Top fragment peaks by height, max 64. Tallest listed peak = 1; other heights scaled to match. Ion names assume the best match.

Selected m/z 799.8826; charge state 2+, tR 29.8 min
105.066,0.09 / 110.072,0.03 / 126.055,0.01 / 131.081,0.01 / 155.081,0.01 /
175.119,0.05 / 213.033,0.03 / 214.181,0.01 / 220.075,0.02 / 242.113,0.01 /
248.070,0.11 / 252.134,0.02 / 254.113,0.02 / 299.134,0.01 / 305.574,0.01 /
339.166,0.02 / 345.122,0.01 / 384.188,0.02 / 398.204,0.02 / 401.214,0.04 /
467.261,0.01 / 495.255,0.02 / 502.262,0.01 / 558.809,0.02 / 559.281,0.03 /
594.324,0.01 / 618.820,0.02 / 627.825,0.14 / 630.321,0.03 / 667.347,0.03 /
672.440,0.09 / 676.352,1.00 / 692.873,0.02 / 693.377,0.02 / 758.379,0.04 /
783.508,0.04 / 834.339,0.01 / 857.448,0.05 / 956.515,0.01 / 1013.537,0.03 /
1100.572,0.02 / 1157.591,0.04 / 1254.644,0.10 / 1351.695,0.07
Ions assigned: 175.119 y1 +R, 401.214 y3 +PE, 502.262 y4 +T, 559.281 y5 +G, 630.321 y6 +A, 758.379 y7 +Q, 857.448 y8 +V, 956.515 y9 +V, 1013.537 y10 +G, 1100.572 y11 +S, 1157.591 y12 +G, 1254.644 y13 +P, 627.825 y13(2+), 1351.695 y14 +P, 676.352 y14(2+), 248.070 b2 +SC[Carbamidomethyl], 345.122 b3 +P, 384.188 y3-NH3, 618.820 y13-H2O(2+), 667.347 y14-H2O(2+), 220.075 a2, 155.081 int(PG), 242.113 int(PGS), 252.134 int(PPG), 299.134 int(PGSG), 339.166 int(PPGS), 398.204 int(PGSGV), 495.255 int(PPGSGV)
Proposed peptides: {"SC[Carbamidomethyl]PPGSGVVQAGTPER": "confident, 99%"}
Modifications: carbamidomethylation on C2 | Formula: C65H107N21O24S | Bonds covered: 13 of 15 | Protein's organism: Mus musculus | Order taken from the database: S1-C2, P14-E15

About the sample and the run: The material is from Mus musculus. Sample conditions: treatment: pulsed SILAC heavy lysine diet. The digestion used trypsin. MS/MS fragmentation: HCD.